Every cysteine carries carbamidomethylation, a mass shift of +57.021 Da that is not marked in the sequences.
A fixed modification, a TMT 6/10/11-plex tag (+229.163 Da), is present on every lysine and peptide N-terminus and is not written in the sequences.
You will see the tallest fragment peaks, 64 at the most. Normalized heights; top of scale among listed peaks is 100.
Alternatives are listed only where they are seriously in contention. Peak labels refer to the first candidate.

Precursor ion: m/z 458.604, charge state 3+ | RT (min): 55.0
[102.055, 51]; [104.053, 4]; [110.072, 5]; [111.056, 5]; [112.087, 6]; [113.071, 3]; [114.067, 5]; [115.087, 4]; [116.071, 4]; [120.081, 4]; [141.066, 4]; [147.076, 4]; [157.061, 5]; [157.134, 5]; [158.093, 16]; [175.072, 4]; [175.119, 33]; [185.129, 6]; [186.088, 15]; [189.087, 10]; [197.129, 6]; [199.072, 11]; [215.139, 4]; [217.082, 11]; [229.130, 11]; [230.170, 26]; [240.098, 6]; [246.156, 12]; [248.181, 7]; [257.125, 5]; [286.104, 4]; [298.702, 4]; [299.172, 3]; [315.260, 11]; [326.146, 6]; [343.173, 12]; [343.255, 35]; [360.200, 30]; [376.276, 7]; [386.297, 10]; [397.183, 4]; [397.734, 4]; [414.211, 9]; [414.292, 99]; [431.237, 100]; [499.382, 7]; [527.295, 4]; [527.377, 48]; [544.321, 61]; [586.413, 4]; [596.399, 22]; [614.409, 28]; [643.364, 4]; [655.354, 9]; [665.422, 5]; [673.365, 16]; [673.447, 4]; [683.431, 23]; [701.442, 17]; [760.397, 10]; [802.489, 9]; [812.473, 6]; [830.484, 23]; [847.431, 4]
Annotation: 431.237 -> y4, 414.292 -> b2, 544.321 -> y5, 102.055 -> immonium E, 527.377 -> b3, 343.255 -> b1, 175.119 -> y1, 360.200 -> y3, 614.409 -> b4, 230.170 -> tag ion, 683.431 -> b5-H2O, 830.484 -> b6, 596.399 -> b4-H2O, 701.442 -> b5, 673.365 -> y6, 158.093 -> y1-NH3, 186.088 -> AN internal, 343.173 -> y3-NH3, 246.156 -> y2, 217.082 -> SE internal, 229.130 -> y2-NH3, 199.072 -> SE-H2O internal, 315.260 -> a1, 189.087 -> SE-CO internal, 386.297 -> a2, 760.397 -> y7, 414.211 -> y4-NH3, 655.354 -> y6-H2O, 802.489 -> a6, 499.382 -> a3, 185.129 -> AL internal, 112.087 -> immonium R-NH3, 812.473 -> b6-H2O, 157.061 -> SS-H2O internal, 157.134 -> AL-CO internal, 257.125 -> ANA internal, 147.076 -> SS-CO internal, 527.295 -> y5-NH3, 175.072 -> SS internal, 673.447 -> a5, 847.431 -> y8, 586.413 -> a4, 299.172 -> LAN internal
Proposed peptides:
- LALSSELANAR (99%)
Mods: only the fixed ones; Elemental formula: C56[13C]4H105N16[15N]O19; Backbone bonds with an ion: 10 of 10; Species: Oreochromis niloticus; Neutral mass: 1372.790 Da; Specificity: one end was not made by the enzyme; Residues the ladder does not order: none

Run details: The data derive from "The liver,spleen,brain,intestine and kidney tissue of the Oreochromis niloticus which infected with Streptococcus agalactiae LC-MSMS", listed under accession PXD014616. Sample origin: Oreochromis niloticus niloticus. Recorded for this sample: fraction: 5. The proteins underwent trypsin digestion. Tandem mass spectra were obtained on Q Exactive by means of HCD fragmentation.